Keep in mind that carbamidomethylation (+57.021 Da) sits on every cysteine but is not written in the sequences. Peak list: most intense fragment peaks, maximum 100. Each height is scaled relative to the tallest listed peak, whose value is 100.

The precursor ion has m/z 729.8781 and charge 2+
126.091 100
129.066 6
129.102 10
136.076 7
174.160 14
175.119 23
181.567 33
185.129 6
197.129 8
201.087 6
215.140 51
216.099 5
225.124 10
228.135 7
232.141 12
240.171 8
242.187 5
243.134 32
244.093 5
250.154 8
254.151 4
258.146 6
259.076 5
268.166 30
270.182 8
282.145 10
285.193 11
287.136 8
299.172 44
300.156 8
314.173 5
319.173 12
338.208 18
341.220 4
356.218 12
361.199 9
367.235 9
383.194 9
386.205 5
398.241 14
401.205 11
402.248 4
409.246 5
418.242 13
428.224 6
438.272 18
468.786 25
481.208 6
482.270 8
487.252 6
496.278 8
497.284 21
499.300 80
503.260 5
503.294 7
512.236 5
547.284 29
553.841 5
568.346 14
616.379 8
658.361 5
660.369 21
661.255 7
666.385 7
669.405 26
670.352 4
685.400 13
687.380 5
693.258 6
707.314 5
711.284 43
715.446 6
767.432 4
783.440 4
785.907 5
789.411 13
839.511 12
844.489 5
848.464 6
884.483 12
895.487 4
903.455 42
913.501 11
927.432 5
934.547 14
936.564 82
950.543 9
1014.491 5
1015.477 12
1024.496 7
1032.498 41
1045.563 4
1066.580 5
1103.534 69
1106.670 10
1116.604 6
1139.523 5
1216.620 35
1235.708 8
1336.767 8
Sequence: EILAENEIEVSRG [99%]
Monoisotopic mass: 1457.7362 Da; Intensity explained: 30%; Bonds covered: 10 of 12; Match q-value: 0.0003; Protein's organism: Saccharomyces cerevisiae
Ions assigned:
215.140  a2
225.124  b2-H2O
232.141  y2
243.134  b2
314.173  int. LAE
319.173  y3
338.208  b3-H2O
356.218  b3
386.205  y7-H2O 2+
409.246  b4-H2O
418.242  y4
547.284  y5
660.369  y6
789.411  y7
903.455  y8
1014.491  y9-H2O
1015.477  y9-NH3
1032.498  y9
1103.534  y10
1216.620  y11

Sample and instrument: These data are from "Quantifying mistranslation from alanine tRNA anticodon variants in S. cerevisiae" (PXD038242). The sample material stems from Saccharomyces cerevisiae. Conditions of this sample: material: cells; medium: medium lacking leucine and uracil. Enzyme used for proteolysis: trypsin. Fragmentation by HCD; spectra measured on Orbitrap Eclipse.